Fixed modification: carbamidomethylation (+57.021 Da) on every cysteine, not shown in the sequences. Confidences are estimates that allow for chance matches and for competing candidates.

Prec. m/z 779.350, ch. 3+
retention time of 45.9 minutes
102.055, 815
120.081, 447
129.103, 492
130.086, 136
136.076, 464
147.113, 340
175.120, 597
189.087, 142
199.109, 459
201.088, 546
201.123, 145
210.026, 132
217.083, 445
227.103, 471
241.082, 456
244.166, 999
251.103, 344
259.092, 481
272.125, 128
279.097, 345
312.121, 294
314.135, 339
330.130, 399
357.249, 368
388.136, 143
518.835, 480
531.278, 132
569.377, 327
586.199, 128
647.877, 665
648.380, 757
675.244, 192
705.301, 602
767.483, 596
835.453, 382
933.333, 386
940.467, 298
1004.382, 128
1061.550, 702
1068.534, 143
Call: SEEEEAEEAAAEPESYLDLPK
ID confidence: 90%
Other contenders: none
Calculated monoisotopic mass: 2335.0227 Da; Protein match: Dynein regulatory complex protein 1 (DRC1, Q96MC2); Position in protein: 465-485
Assignments:
102.055, 815 [immonium E]
120.081, 447 [unassigned]
129.103, 492 [y1-H2O]
130.086, 136 [y1-NH3]
136.076, 464 [immonium Y]
147.113, 340 [y1]
175.120, 597 [unassigned]
189.087, 142 [a2]
199.109, 459 [unassigned]
201.088, 546 [unassigned]
201.123, 145 [unassigned]
210.026, 132 [unassigned]
217.083, 445 [b2]
227.103, 471 [unassigned]
241.082, 456 [unassigned]
244.166, 999 [y2]
251.103, 344 [unassigned]
259.092, 481 [unassigned]
272.125, 128 [internal-EAA]
279.097, 345 [unassigned]
312.121, 294 [internal-EEA-H2O]
314.135, 339 [internal-PES]
330.130, 399 [internal-EEA]
357.249, 368 [y3]
388.136, 143 [internal-EEE]
518.835, 480 [unassigned]
531.278, 132 [y9 2+]
569.377, 327 [unassigned]
586.199, 128 [b5-H2O]
647.877, 665 [unassigned]
648.380, 757 [unassigned]
675.244, 192 [b6]
705.301, 602 [unassigned]
767.483, 596 [unassigned]
835.453, 382 [y7]
933.333, 386 [b8]
940.467, 298 [unassigned]
1004.382, 128 [b9]
1061.550, 702 [y9]
1068.534, 143 [unassigned]

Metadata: Organism: Homo sapiens. Sample details: material: ejaculated spermatozoa. Proteolytic enzyme: trypsin. Fragmentation: HCD.